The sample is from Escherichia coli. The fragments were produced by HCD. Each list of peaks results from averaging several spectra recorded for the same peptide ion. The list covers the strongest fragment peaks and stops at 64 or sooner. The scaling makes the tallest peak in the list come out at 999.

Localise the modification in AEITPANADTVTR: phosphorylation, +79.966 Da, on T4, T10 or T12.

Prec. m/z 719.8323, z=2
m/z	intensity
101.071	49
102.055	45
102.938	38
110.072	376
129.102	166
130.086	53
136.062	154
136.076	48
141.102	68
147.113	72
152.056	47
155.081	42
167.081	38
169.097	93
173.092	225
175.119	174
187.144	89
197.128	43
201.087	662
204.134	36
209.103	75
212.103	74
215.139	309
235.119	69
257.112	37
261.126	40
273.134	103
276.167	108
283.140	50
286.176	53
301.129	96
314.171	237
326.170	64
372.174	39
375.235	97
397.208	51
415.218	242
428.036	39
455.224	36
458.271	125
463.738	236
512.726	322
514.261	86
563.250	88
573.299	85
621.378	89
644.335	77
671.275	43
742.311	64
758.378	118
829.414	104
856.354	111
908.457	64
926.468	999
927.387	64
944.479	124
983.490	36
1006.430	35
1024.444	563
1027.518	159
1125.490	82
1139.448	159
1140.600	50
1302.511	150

Evidence: y(2) at 276.167 and y(3) at 375.235. Fits T10. Does not fit T12. y(9)^2 at 512.726, y(7) at 856.354 and y(9) at 1024.444 will fit T10 but will not fit T4. Modification site T10, peptide AEITPANADT(ph)VTR.

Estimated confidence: confident, 98%
Fragment matches: 102.055 is imm. E; 141.102 is internal-PA-CO; 169.097 is internal-PA; 173.092 is a(2); 175.119 is y(1); 187.144 is internal-IT-CO; 197.128 is internal-IT-H2O; 201.087 is b(2); 215.139 is internal-IT; 276.167 is y(2); 283.140 is internal-PAN; 286.176 is a(3); 314.171 is b(3); 375.235 is y(3); 397.208 is b(4)-H2O; 415.218 is b(4); 458.271 is y(4)-H3PO4; 463.738 is y(9)-H3PO4^2; 512.726 is y(9)^2; 514.261 is y(10)-H3PO4^2; 563.250 is y(10)^2; 573.299 is y(5)-H3PO4; 644.335 is y(6)-H3PO4; 671.275 is y(5); 742.311 is y(6); 758.378 is y(7)-H3PO4; 829.414 is y(8)-H3PO4; 856.354 is y(7); 926.468 is y(9)-H3PO4; 927.387 is y(8); 1006.430 is y(9)-H2O; 1024.444 is y(9); 1027.518 is y(10)-H3PO4; 1125.490 is y(10); 1140.600 is y(11)-H3PO4